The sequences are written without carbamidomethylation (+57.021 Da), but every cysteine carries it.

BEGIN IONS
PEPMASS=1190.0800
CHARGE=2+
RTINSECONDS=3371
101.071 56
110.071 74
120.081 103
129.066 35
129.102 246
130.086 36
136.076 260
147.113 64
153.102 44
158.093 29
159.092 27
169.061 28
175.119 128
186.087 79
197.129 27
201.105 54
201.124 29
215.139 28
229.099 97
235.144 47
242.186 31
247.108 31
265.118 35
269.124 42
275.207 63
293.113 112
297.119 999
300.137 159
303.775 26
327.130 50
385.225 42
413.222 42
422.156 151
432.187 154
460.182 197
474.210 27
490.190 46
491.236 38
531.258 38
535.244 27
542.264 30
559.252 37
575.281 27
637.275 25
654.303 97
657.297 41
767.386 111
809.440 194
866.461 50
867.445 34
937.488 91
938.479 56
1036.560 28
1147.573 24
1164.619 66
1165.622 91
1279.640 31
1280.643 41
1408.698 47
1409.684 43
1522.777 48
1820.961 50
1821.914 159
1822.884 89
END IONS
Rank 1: (-17.03)-QGQYVPMAIEDQVAVIYCGVR - 99%
Modified residues: cyclisation to pyroglutamate on the N-terminus; Error: +2.3 ppm; Matched intensity: 60%; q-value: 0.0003; From protein: ATP synthase subunit alpha, mitochondrial (blw, P35381); Location: 472-492; Organism: Drosophila melanogaster; Measured neutral mass: 2378.145 Da
Fragment matches: {"101.071": "imm. Q", "136.076": "imm. Y", "158.093": "y1-NH3", "169.061": "b2", "175.119": "y1", "186.087": "GQ internal", "197.129": "VP internal", "201.105": "PM-CO internal", "229.099": "PM internal", "269.124": "a3", "297.119": "b3", "300.137": "PMA internal", "413.222": "PMAI internal", "432.187": "a4", "460.182": "b4", "474.210": "y4-NH3", "491.236": "y4", "531.258": "a5", "542.264": "PMAIE internal", "559.252": "b5", "637.275": "y5-NH3", "654.303": "y5", "767.386": "y6", "866.461": "y7", "937.488": "y8", "1036.560": "y9", "1164.619": "y10", "1165.622": "y10 13C", "1279.640": "y11", "1280.643": "y11 13C", "1408.698": "y12"}

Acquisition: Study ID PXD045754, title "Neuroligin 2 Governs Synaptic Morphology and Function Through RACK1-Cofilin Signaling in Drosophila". Organism(s): Drosophila melanogaster. Sample conditions: extract: affinity pull-down. The proteins had been digested by trypsin. Instrument: Q Exactive (fragmentation by HCD).